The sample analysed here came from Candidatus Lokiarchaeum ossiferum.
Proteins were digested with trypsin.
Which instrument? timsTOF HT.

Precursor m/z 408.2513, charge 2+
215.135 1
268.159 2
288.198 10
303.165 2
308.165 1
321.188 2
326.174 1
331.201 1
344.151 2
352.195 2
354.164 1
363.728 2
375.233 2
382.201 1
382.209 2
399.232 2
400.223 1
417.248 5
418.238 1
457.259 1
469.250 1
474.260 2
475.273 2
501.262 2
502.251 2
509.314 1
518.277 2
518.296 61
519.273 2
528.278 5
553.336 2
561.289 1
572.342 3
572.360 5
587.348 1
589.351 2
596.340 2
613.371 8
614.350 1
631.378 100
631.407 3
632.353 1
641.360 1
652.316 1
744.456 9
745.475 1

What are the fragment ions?
ion	m/z
y2	288.198
y6-H2O^2+	363.728
y3-H2O	399.232
y3-NH3	400.223
y3	417.248
y4-NH3	501.262
y4	518.296
y5-H2O	613.371
y5-NH3	614.350
y5	631.378
y6	744.456

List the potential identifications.
AILTELR (confidence 98%)

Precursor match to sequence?
The error is -3.9 ppm, given a calculated m/z of 408.2529.

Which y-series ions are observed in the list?
y2, y3, y4, y5 and y6.